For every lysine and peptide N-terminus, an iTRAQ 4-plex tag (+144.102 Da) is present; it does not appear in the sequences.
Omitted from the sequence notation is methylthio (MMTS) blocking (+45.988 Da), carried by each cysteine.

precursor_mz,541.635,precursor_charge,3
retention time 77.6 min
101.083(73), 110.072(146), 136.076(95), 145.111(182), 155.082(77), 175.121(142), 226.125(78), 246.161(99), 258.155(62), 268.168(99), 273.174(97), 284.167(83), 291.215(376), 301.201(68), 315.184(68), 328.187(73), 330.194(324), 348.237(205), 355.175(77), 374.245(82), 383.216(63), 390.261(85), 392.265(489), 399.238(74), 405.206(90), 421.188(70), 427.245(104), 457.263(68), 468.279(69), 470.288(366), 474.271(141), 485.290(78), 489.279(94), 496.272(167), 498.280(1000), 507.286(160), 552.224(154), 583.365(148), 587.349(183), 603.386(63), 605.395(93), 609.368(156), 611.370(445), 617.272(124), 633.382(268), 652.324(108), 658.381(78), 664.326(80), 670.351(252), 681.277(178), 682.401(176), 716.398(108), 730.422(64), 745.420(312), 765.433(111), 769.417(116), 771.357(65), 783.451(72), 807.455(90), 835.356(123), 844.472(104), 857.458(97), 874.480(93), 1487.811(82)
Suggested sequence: AGGPALATAVYDTK
Confidence: very high, 99%
Not ruled out: none close
PTMs: only the fixed ones; Chemical formula: C67[13C]6H119N17[15N]2O22; Monoisotopic mass: 1621.8919 Da; Protein: ABC transporter substrate-binding protein (DN052_12975, A0A2W1KD37); Protein's organism: Acidithiobacillus ferrooxidans; Precursor neutral mass: 1621.883 Da; Residues whose order the peaks leave open: A1-G3
Peak annotations:
101.083(73) none, 110.072(146) none, 136.076(95) immonium Y, 145.111(182) intact tag, 155.082(77) internal-GP, 175.121(142) none, 226.125(78) none, 246.161(99) none, 258.155(62) none, 268.168(99) none, 273.174(97) none, 284.167(83) none, 291.215(376) y1, 301.201(68) none, 315.184(68) none, 328.187(73) none, 330.194(324) b3, 348.237(205) none, 355.175(77) none, 374.245(82) y2-H2O, 383.216(63) none, 390.261(85) none, 392.265(489) y2, 399.238(74) none, 405.206(90) none, 421.188(70) none, 427.245(104) b4, 457.263(68) none, 468.279(69) none, 470.288(366) a5, 474.271(141) none, 485.290(78) none, 489.279(94) y3-H2O, 496.272(167) none, 498.280(1000) b5, 507.286(160) y3, 552.224(154) none, 583.365(148) a6, 587.349(183) none, 603.386(63) none, 605.395(93) none, 609.368(156) none, 611.370(445) b6, 617.272(124) none, 633.382(268) none, 652.324(108) none, 658.381(78) none, 664.326(80) none, 670.351(252) y4, 681.277(178) none, 682.401(176) b7, 716.398(108) none, 730.422(64) none, 745.420(312) none, 765.433(111) b8-H2O, 769.417(116) y5, 771.357(65) none, 783.451(72) b8, 807.455(90) none, 835.356(123) none, 844.472(104) none, 857.458(97) none, 874.480(93) none, 1487.811(82) none

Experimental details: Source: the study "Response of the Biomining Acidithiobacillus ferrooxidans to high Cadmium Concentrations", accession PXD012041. This sample is of Acidithiobacillus ferrooxidans ATCC 53993 origin. Recorded for this sample: strain: ATCC 53993; material: cells; itraq mix: control (114), adapted to 100 mM CdSO4 (115), 60 min shock in 75 mM CdSO4 (116). Proteolysis was carried out with trypsin. The mass spectrometer was TripleTOF 5600.